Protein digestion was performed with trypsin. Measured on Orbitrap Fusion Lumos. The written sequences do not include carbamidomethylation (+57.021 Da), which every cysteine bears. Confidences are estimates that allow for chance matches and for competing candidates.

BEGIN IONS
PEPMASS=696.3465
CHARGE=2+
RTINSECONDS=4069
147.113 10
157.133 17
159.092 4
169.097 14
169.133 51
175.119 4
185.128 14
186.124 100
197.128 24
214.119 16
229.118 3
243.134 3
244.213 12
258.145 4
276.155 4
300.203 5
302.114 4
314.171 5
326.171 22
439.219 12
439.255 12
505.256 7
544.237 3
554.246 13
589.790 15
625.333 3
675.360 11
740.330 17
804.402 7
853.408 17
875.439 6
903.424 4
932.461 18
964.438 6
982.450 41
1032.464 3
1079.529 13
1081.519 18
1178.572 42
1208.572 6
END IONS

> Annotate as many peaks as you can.
y1 147.11
W immonium 159.09
internal-VP-CO 169.13
a2 186.12
internal-VP 197.13
b2 214.12
internal-VE 229.12
internal-EL 243.13
y2-H2O 258.15
y2 276.16
internal-WD 302.11
internal-PVE 326.17
y3 439.22
internal-PVEL 439.26
internal-ELWD 544.24
y4 554.25
y9^2 589.79
internal-PVELW 625.33
y5 740.33
y6 853.41
y7-H2O 964.44
y7 982.45
y8 1081.52
y9 1178.57

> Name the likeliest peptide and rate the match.
NVPVELWDYEK
Assignment confidence: 99%

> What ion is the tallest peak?
m/z 186.124, ion a2, the first 2 residues (NV), charge 1+, minus CO.

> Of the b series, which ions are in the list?
b2.

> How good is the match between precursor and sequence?
+1.1 ppm, based on a calculated m/z of 696.3457.

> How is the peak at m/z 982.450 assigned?
The peak at m/z 982.450 is assigned to y7, which represents the last 7 residues (ELWDYEK), charge 1+.